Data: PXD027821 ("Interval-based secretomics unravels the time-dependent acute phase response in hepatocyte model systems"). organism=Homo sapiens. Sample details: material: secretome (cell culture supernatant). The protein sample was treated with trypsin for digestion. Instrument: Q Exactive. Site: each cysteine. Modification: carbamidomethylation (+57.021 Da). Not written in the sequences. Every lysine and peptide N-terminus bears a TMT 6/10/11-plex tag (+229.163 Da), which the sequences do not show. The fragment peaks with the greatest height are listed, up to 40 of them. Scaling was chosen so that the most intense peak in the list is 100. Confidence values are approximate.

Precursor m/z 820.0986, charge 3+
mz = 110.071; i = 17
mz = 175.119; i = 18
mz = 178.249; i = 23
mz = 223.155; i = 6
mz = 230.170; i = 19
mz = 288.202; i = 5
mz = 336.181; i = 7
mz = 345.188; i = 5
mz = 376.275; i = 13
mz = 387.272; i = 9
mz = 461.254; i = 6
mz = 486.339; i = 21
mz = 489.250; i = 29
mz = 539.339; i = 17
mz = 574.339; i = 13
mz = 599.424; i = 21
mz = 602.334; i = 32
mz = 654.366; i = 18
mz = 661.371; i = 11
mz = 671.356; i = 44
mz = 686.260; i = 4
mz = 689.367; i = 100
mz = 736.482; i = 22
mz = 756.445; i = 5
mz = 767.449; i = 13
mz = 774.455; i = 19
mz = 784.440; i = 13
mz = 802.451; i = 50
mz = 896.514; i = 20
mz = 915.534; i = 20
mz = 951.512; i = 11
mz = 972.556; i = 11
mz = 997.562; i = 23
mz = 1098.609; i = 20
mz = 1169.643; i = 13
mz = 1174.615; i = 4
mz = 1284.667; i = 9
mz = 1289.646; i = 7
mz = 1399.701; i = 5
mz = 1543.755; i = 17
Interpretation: DGSISILGSDDATTCHIVVLR (0.99)
Molecular formula: C101[13C]4H177N28[15N]O36S
Theoretical neutral mass: 2457.2736 Da
Precursor mass error: +0.1 ppm
Backbone bonds with an ion: 18 of 20
From protein: Protein N-terminal asparagine amidohydrolase (NTAN1, Q96AB6)
Protein positions: 61-81
Taxon: Homo sapiens
Fragment annotation:
mz = 110.071; i = 17; label = imm(H)
mz = 175.119; i = 18; label = y1
mz = 178.249; i = 23; label = none
mz = 223.155; i = 6; label = none
mz = 230.170; i = 19; label = whole tag
mz = 288.202; i = 5; label = y2
mz = 336.181; i = 7; label = none
mz = 345.188; i = 5; label = none
mz = 376.275; i = 13; label = none
mz = 387.272; i = 9; label = y3
mz = 461.254; i = 6; label = a3
mz = 486.339; i = 21; label = y4
mz = 489.250; i = 29; label = b3
mz = 539.339; i = 17; label = none
mz = 574.339; i = 13; label = a4
mz = 599.424; i = 21; label = y5
mz = 602.334; i = 32; label = b4
mz = 654.366; i = 18; label = none
mz = 661.371; i = 11; label = a5
mz = 671.356; i = 44; label = b5-H2O
mz = 686.260; i = 4; label = none
mz = 689.367; i = 100; label = b5
mz = 736.482; i = 22; label = y6
mz = 756.445; i = 5; label = none
mz = 767.449; i = 13; label = none
mz = 774.455; i = 19; label = a6
mz = 784.440; i = 13; label = b6-H2O
mz = 802.451; i = 50; label = b6
mz = 896.514; i = 20; label = y7
mz = 915.534; i = 20; label = b7
mz = 951.512; i = 11; label = none
mz = 972.556; i = 11; label = b8
mz = 997.562; i = 23; label = y8
mz = 1098.609; i = 20; label = y9
mz = 1169.643; i = 13; label = y10
mz = 1174.615; i = 4; label = b10
mz = 1284.667; i = 9; label = y11
mz = 1289.646; i = 7; label = b11
mz = 1399.701; i = 5; label = y12
mz = 1543.755; i = 17; label = y14